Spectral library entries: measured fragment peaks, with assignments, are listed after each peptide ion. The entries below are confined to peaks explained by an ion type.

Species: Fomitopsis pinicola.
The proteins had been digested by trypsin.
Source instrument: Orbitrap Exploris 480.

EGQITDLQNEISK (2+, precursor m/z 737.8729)
```text
129.102/125 = y1-H2O
147.113/126 = y1
169.062/243 = b2-H2O
186.087/450 = internal GQ
234.146/364 = y2
297.120/1000 = b3-H2O
315.131/751 = b3
428.217/159 = b4
511.258/134 = b5-H2O
590.313/225 = y5
718.379/154 = y6
831.468/270 = y7
946.484/344 = y8
1047.534/981 = y9
1160.615/336 = y10
```
Est. probability: 0.99

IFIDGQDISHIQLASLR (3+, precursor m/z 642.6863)
```text
120.081/962 = F immonium
175.119/218 = y1
229.120/104 = internal ID
233.165/1000 = a2
261.159/386 = b2
416.141/137 = internal DGQD
446.271/141 = y4
469.282/85 = y8^2+
559.359/109 = y5
569.344/119 = y10^2+
626.855/103 = y11^2+
687.417/229 = y6
719.396/258 = y13^2+
776.913/332 = y14^2+
800.495/250 = y7
824.443/121 = y15-H2O^2+
833.453/224 = y15^2+
833.953/286 = y15^2+ 13C
937.559/249 = y8
1024.589/519 = y9
1137.656/122 = y10
1252.700/117 = y11
```
Est. probability: 0.99

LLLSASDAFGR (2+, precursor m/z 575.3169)
```text
120.081/234 = F immonium
175.120/169 = y1
199.181/890 = a2
227.175/683 = b2
450.244/350 = y4
652.313/235 = y6
810.367/1000 = y8
923.462/906 = y9
```
Est. probability: 0.99

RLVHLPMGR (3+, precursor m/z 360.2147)
```text
158.093/215 = y1-NH3
175.119/1000 = y1
230.621/136 = y4^2+
253.166/668 = b2-NH3
270.193/431 = b2
363.181/93 = y3
369.263/108 = b3
405.226/75 = y7^2+
460.238/376 = y4
478.328/106 = a4
506.319/283 = b4
```
Est. probability: 0.98